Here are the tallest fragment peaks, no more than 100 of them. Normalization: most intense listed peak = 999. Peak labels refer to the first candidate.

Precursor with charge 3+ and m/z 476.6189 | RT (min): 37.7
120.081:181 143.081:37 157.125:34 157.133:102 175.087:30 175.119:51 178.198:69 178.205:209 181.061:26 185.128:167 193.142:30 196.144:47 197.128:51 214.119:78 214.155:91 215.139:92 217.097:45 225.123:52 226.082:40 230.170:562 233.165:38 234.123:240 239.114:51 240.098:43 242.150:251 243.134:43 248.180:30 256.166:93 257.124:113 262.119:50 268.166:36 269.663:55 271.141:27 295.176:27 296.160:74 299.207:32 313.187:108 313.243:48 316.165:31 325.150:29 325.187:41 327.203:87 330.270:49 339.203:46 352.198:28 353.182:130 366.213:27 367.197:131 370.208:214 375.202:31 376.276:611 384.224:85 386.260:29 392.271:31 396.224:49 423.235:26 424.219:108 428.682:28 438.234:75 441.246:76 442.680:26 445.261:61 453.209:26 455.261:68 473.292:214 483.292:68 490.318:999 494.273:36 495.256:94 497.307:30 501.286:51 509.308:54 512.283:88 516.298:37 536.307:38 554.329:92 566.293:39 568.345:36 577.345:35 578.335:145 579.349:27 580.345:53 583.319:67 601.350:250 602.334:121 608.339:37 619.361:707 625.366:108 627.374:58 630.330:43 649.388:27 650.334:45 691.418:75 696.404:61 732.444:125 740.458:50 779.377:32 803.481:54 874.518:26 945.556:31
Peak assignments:
376.276	y1+
490.318	y2+
619.361	y3+
732.444	y4+
803.481	y5+
874.518	y6+
945.556	y7+
242.150	b2+
370.208	b3+
483.292	b4+
554.329	b5+
625.366	b6+
696.404	b7+
473.292	y2-NH3+
601.350	y3-H2O+
602.334	y3-NH3+
225.123	b2-NH3+
352.198	b3-H2O+
353.182	b3-NH3+
608.339	b6-NH3+
214.155	a2+
143.081	AA internal
157.133	IA-CO internal
185.128	IA internal
214.119	AAA internal
215.139	LE-CO internal
243.134	LE internal
256.166	IAA internal
257.124	QQ internal
313.187	QIA internal
327.203	IAAA internal
384.224	QIAA internal
441.246	QQIA internal
230.170	tag ion
Possible peptides:
1. LQQIAAALENK[TMT6plex], secure
PTMs: a TMT 6/10/11-plex tag on K11; Chemical formula: C60[13C]4H111N16[15N]O19; Theoretical neutral mass: 1426.8347 Da; Intensity explained: 62%; Bond coverage: 9 of 10; Order not shown by the fragments: L1-Q2

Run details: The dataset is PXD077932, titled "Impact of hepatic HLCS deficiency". Organism: Mus musculus. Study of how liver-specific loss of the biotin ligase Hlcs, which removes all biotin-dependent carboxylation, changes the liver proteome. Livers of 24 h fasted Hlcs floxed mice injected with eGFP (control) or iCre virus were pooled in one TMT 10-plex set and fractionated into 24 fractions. Conditions of this sample: run type: fraction series; material: liver; genotype: Hlcs floxed; time: 24 h fasted; tmt mix: eGFP-injected control and iCre-injected Hlcs liver knockout; fraction: 2. The peptides result from digestion with trypsin. The instrument in this experiment was Orbitrap Fusion Lumos; ions were fragmented by HCD.